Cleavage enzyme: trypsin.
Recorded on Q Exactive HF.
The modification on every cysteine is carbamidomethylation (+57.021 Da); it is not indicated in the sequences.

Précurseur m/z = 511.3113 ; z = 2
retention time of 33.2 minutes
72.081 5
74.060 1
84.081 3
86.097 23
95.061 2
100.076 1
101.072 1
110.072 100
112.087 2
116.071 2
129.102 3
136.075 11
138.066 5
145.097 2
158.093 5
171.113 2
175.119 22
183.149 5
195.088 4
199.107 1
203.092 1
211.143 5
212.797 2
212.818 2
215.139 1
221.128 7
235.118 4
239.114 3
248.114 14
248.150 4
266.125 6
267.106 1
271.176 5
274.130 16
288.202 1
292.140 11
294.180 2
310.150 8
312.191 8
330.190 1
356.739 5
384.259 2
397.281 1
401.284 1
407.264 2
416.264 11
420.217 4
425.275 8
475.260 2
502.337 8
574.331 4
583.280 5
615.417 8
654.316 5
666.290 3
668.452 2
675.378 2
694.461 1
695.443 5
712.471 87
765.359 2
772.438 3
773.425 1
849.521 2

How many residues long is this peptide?
9 amino acid residues.

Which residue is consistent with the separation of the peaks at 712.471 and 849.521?
Between the peaks lies a gap of 137.050, matching histidine (H), for which the residue mass is 137.059.

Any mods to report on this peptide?
Negative.

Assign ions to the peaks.
175.119 (y1), 288.202 (y2), 401.284 (y3), 502.337 (y4), 615.417 (y5), 712.471 (y6), 356.739 (y6++), 849.521 (y7), 425.275 (y7++), 310.150 (b3), 158.093 (y1-NH3), 271.176 (y2-NH3), 384.259 (y3-NH3), 694.461 (y6-H2O), 695.443 (y6-NH3), 416.264 (y7-H2O++), 292.140 (b3-H2O), 145.097 (a2), 183.149 (internal-PL-CO), 211.143 (internal-PL), 215.139 (internal-LT), 235.118 (internal-HP), 239.114 (internal-TH), 294.180 (internal-PLT-H2O), 312.191 (internal-PLT), 74.060 (imm(T)), 86.097 (imm(L/I)), 110.072 (imm(H)), 112.087 (imm(R-NH3))

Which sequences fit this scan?
ATHPLTLLR (99%)

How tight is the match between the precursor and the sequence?
Error 0.0 ppm vs. calculated m/z 511.3113.

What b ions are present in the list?
b3.

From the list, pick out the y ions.
y1, y2, y3, y4, y5, y6 and y7.

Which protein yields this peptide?
Nodulation protein E (SAMN04488557_4115, A0A1I7NWP3, Hyphomicrobium facile), residues 137 to 145 (shared; other genes: 1).